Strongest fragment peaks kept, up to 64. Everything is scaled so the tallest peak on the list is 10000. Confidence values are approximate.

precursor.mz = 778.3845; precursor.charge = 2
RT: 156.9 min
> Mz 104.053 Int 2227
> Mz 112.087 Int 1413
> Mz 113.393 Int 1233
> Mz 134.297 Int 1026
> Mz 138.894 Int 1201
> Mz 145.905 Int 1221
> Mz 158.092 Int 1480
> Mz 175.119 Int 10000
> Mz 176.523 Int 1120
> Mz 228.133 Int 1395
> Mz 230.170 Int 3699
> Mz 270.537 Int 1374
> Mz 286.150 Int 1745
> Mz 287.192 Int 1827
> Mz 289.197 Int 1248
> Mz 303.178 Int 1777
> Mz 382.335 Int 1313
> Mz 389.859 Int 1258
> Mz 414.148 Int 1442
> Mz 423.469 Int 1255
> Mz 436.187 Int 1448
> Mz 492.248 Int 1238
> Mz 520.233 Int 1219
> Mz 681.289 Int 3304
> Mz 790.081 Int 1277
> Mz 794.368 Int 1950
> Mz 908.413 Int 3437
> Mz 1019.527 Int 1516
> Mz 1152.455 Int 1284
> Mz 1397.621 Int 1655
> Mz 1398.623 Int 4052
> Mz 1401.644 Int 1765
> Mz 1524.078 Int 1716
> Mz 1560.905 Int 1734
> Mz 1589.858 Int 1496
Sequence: (+229.16)-GC(+45.99)TGSLNMTLQR
Estimated confidence: 99%
Mods: a TMT 6/10/11-plex tag on the N-terminus and methylthio (MMTS) blocking on C2; Elemental formula: C59[13C]4H111N18[15N]O20S3; Calculated monoisotopic mass: 1554.7519 Da; Precursor error: +1.6 ppm; Share of listed intensity explained: 54%; Protein: PDZ and LIM domain 5 (PDLIM5, A0A5F9CH65); Taxon: Oryctolagus cuniculus; Neutral mass: 1554.754 Da
Peak annotations: y1 (175.12) | y2 (303.18) | y9 (1019.53) | b1 (287.19) | b2 (436.19) | b5 (681.29) | b6 (794.37) | b7 (908.41) | y1-NH3 (158.09) | y2-NH3 (286.15) | int LN (228.13) | immonium M (104.05) | immonium R-NH3 (112.09) | whole tag (230.17)

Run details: Sample: Oryctolagus cuniculus. The study tests whether microflow LC-MS/MS can replace nanoflow LC-MS/MS for deep TMT-based proteomics, applied to rabbit left ventricular myocardium from severe daunorubicin-induced cardiomyopathy. Three daunorubicin-treated and three saline control rabbits were TMT-labelled, pooled, and analysed after 1D or 2D (high-pH fractionation) separation. Experimental condition: strain: New Zealand White; material: left ventricular myocardium; tmt channels: daunorubicin-treated and saline control, 3 animals each. The enzyme used for digestion was trypsin. Tandem mass spectra were obtained on Q Exactive by means of HCD fragmentation.